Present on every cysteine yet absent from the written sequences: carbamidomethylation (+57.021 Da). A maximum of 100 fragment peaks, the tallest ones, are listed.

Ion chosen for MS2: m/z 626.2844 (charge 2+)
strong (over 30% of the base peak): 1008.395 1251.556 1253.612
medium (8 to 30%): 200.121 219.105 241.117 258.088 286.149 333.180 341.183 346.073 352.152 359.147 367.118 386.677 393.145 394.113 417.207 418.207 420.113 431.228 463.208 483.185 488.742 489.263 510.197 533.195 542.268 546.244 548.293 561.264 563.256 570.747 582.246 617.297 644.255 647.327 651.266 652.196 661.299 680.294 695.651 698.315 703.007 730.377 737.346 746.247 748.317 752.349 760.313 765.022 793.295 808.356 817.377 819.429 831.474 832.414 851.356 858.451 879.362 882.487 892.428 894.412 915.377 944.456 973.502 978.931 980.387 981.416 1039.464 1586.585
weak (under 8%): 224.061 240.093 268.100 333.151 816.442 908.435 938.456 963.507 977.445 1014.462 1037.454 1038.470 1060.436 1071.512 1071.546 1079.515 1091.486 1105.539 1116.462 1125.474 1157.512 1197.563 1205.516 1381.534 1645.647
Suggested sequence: [Acetyl]-SRPYDSMEPK
Confidence: probable
Modifications: acetylation on the N-terminus; Formula: C53H82N14O19S; Monoisotopic mass: 1250.5601 Da; Precursor error: -4.7 ppm; Matched intensity: 20%; Backbone bonds with an ion: 5 of 9; From protein: Dynein regulatory complex subunit 3 (Drc3, Q9D5E4); Location: 2-11; Order not shown by the fragments: S1-R2, P3-D5, P9-K10
Fragment ions: 286.15 (b2) | 661.30 (b5) | 748.32 (b6) | 879.36 (b7) | 1008.40 (b8) | 851.36 (y7-H2O) | 644.26 (b5-NH3) | 1251.56 (p)

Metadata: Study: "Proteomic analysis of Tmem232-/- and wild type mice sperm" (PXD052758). The sample comes from Mus musculus. Sample conditions: material: sperm from caudal epididymis; time: 8 weeks old; multiplexed genotypes: Tmem232 knockout and wild type. Enzyme used for proteolysis: trypsin. Recorded on timsTOF Pro. Peaks come from MaxQuant's processed lists, in which most multiply charged fragments are given as 1+.